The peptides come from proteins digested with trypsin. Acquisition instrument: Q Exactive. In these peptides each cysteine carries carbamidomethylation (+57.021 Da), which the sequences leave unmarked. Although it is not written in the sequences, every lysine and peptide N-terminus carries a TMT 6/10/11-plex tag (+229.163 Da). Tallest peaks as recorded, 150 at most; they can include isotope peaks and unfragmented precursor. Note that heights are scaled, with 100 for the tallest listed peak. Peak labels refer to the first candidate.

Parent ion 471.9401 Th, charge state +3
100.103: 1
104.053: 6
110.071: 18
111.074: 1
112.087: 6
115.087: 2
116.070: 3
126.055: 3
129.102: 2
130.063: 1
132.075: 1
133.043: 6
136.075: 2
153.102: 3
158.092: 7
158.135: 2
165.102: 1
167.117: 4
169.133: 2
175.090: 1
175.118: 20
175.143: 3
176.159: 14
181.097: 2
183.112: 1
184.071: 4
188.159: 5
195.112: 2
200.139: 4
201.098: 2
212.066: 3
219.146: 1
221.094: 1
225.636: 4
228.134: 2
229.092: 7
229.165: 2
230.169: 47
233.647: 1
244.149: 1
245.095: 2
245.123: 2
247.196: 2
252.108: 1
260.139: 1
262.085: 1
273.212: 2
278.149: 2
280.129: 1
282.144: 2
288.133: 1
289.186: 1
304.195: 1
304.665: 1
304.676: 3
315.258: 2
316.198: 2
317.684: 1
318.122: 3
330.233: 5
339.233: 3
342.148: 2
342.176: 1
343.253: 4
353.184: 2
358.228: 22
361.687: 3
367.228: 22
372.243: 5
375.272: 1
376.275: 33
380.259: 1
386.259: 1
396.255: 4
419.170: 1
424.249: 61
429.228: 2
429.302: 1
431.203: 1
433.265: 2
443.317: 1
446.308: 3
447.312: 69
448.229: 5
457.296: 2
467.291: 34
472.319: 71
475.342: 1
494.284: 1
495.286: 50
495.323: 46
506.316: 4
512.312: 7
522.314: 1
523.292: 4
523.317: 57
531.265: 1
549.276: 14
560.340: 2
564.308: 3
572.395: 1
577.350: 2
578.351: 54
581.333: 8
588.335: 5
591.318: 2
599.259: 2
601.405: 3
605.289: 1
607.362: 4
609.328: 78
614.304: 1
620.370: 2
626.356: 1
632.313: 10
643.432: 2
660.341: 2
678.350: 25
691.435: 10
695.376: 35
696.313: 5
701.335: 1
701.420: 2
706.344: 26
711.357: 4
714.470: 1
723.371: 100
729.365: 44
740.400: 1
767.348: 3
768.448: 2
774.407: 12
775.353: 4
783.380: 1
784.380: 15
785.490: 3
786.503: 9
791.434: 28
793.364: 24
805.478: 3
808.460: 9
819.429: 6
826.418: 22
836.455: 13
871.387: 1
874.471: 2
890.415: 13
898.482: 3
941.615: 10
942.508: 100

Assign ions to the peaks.
  104.05 imm M
  110.07 imm H
  111.07 imm H 13C
  230.17 whole tag
  330.23 a1
  342.18 internal NNL
  353.18 b4-H2O^2
  358.23 b1
  376.28 y1
  429.30 y2-H2O
  447.31 y2
  467.29 a2
  495.29 b2
  560.34 y3-H2O
  578.35 y3
  581.33 a3
  591.32 b3-H2O
  609.33 b3
  691.44 y4
  695.38 a4
  706.34 b4-NH3
  723.37 b4
  805.48 y5
  808.46 a5
  819.43 b5-NH3
  836.46 b5

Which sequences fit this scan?
QHNNLMAK (prob. 99%)

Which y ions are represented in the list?
y1, y2, y3, y4 and y5.